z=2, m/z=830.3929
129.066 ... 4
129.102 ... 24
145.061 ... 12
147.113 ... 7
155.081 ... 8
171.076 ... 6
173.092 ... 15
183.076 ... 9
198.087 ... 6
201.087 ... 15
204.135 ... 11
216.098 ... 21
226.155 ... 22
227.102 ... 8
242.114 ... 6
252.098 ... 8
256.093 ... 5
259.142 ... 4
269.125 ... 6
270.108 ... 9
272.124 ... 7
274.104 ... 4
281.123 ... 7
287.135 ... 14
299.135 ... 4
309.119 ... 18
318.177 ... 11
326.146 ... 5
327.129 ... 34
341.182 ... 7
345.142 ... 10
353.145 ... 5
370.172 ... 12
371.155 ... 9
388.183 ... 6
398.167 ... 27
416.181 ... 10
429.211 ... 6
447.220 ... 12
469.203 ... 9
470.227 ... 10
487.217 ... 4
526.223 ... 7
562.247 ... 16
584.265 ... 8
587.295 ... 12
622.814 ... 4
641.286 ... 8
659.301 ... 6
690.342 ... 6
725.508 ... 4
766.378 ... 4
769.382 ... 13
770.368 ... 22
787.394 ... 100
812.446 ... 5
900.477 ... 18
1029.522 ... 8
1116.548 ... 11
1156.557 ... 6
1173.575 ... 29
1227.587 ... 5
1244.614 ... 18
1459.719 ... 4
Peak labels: 147.113 (y1 +K), 204.135 (y2 +G), 318.177 (y3 +N), 447.220 (y4 +E), 562.247 (y5 +D), 690.342 (y6 +K), 787.394 (y7 +P), 900.477 (y8 +L), 1029.522 (y9 +E), 1116.548 (y10 +S), 1173.575 (y11 +G), 587.295 (y11^2), 1244.614 (y12 +A), 622.814 (y12^2), 1459.719 (y15 +SGA), 201.087 (b2 +EA), 345.142 (b4 +SG), 416.181 (b5 +A), 487.217 (b6 +A), 129.102 (y1-18), 429.211 (y4-18), 769.382 (y7-18), 770.368 (y7-17), 1156.557 (y11-17), 1227.587 (y12-17), 183.076 (b2-18), 270.108 (b3-18), 327.129 (b4-18), 398.167 (b5-18), 469.203 (b6-18), 526.223 (b7-18), 173.092 (a2), 388.183 (a5), 129.066 (internal-GA), 145.061 (internal-SG), 198.087 (internal-ASG-18), 216.098 (internal-ASG), 226.155 (internal-PK), 256.093 (internal-GSE-18), 274.104 (internal-GSE), 287.135 (internal-ASGA), 341.182 (internal-PKD), 470.227 (internal-PKDE), 584.265 (internal-PKDEN), 641.286 (internal-PKDENG)
Putative IDs:
1. EASGAAGSELPKDENGK (confidence 99%)
Mods: none
Formula: C67H110N20O29
Precursor mass error: -2.1 ppm
Share of listed intensity explained: 82%
Bond coverage: 14 of 16
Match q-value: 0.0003
Species: Treponema denticola
Measured neutral mass: 1658.771 Da
Residues whose order the peaks leave open: E1-A2, S3-G4

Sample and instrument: Source species: Treponema denticola ATCC 35405. Experimental condition: strain: ATCC 35405. enzyme=trypsin. The fragmentation method was HCD, and the measurements were made on Q Exactive.